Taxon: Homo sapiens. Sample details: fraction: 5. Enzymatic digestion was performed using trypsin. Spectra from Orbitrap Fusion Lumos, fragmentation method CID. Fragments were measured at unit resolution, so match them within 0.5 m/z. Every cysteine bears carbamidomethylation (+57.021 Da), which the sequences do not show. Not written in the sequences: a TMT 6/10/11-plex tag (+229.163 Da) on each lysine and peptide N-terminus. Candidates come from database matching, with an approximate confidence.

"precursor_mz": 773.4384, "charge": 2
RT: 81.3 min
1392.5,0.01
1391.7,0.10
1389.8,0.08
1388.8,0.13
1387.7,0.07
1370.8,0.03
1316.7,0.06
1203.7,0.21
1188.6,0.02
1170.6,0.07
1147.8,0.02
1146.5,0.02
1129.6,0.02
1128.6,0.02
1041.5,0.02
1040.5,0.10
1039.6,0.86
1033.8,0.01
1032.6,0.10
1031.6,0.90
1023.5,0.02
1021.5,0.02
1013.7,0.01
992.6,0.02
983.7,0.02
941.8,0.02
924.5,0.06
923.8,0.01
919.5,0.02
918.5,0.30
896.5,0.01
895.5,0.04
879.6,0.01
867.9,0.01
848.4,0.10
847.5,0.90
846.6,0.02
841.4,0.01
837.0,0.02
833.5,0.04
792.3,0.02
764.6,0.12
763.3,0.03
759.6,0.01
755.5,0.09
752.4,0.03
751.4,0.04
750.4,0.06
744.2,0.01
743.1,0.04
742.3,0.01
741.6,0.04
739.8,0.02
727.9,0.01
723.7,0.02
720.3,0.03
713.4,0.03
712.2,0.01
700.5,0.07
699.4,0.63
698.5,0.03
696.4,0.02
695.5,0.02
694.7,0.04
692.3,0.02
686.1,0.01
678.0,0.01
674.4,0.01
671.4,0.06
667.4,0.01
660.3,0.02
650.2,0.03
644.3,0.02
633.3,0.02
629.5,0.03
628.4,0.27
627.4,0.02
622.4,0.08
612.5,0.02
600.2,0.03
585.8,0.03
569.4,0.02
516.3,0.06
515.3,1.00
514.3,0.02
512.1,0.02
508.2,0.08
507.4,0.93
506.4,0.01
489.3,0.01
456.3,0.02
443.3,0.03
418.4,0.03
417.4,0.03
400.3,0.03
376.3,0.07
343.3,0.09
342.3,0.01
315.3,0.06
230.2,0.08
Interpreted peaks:
b(3): 515.3
y(2): 507.4
y(7): 1031.6
y(5): 847.5
b(8): 1039.6
b(5): 699.4
y(6): 918.5
b(4): 628.4
y(9): 1203.7
p-H2O(2+): 764.6
b(8) 13C: 1040.5
y(5) 13C: 848.4
y(7) 13C: 1032.6
b(1): 343.3
y(3): 622.4
y(2) 13C: 508.2
b(9): 1170.6
y(1): 376.3
b(5) 13C: 700.5
y(4): 750.4
a(1): 315.3
b(7): 924.5
b(2): 400.3
b(4) 13C: 629.5
y(8): 1146.5
y(8)-NH3: 1129.6
y(8)-H2O: 1128.6
y(6) 13C: 919.5
Ranked matches:
1) IGDLAPQDMK (99%)
Modified residues: only the fixed ones
Calculated monoisotopic mass: 1544.8638 Da
Intensity explained: 78%
Backbone bonds with an ion: 9 of 9
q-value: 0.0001
From protein: Rho GTPase-activating protein 18 (ARHGAP18, Q8N392)
Location: 276-285
Taxon: Homo sapiens
Measured neutral mass: 1544.862 Da